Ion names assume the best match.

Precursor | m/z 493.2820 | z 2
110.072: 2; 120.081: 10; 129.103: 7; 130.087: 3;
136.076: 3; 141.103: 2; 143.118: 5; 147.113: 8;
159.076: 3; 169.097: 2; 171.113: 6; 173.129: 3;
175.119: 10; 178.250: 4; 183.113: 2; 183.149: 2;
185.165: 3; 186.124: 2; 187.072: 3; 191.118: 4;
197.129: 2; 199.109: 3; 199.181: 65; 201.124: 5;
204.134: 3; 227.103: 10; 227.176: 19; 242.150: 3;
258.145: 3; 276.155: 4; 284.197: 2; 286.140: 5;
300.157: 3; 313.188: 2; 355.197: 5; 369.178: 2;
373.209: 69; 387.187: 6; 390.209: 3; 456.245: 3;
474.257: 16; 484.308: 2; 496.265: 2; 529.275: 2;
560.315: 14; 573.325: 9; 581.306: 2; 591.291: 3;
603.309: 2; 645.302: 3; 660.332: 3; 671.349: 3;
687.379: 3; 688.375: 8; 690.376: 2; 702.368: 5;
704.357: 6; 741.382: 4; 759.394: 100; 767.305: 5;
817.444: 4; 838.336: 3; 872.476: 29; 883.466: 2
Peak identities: 147.113 y1+, 276.155 y2+, 373.209 y3+, 474.257 y4+, 573.325 y5+, 702.368 y6+, 759.394 y7+, 872.476 y8+, 227.176 b2+, 284.197 b3+, 129.103 y1-H2O+, 130.087 y1-NH3+, 258.145 y2-H2O+, 355.197 y3-H2O+, 456.245 y4-H2O+, 741.382 y7-H2O+, 199.181 a2+, 143.118 internal LG-CO, 159.076 internal GE-CO, 171.113 internal LG, 173.129 internal VT-CO, 183.113 internal VT-H2O, 187.072 internal GE, 199.109 internal TP, 201.124 internal VT, 227.103 internal PE, 286.140 internal GEV, 300.157 internal LGE, 387.187 internal GEVT
Interpretation: ILGEVTPEK
Assignment confidence: confident, 99%
Elemental formula: C44H76N10O15 | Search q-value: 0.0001 | Neutral mass: 984.549 Da | Order taken from the database: none

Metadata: Source species: Moorella thermoacetica ATCC 39073. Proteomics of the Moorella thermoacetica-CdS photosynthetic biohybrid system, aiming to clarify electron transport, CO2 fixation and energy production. Conditions of this sample: strain: ATCC 39073. The peptides result from digestion with trypsin. The spectra come from Orbitrap Fusion Lumos, and fragmentation was by HCD.